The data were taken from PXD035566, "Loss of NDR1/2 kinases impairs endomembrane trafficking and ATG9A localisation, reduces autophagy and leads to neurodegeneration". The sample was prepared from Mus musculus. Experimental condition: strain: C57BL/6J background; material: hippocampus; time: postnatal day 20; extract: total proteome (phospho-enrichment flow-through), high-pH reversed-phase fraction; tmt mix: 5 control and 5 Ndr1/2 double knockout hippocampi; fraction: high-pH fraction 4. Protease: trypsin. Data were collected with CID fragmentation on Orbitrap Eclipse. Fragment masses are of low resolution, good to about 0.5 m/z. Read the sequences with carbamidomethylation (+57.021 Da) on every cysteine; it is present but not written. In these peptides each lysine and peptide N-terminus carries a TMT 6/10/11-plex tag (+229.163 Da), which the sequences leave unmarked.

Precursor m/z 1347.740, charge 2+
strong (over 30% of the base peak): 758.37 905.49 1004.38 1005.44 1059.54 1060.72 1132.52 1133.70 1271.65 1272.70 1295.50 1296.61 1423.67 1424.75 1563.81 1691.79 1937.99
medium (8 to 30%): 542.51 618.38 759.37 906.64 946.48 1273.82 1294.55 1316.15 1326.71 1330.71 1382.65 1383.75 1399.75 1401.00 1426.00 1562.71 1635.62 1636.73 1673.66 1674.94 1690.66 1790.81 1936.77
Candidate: AIQTDFVQYQPDLNTILEK, probability 0.99
Matched intensity: 49% | Backbone bonds with an ion: 9 of 18 | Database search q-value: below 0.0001 | Measured neutral mass: 2693.465 Da | Residues whose order the peaks leave open: A1-D5, P11-D12, N14-I16, L17-K19
Matched peaks: 618.38 y3, 946.48 y6, 1059.54 y7, 1271.65 y9, 1399.75 y10, 1562.71 y11, 1690.66 y12, 758.37 b5, 905.49 b6, 1004.38 b7, 1132.52 b8, 1295.50 b9, 1423.67 b10, 1635.62 b12, 1382.65 y10-NH3, 759.37 b5 M+1, 906.64 b6 M+1, 1296.61 b9 M+1, 1383.75 y10-NH3 M+1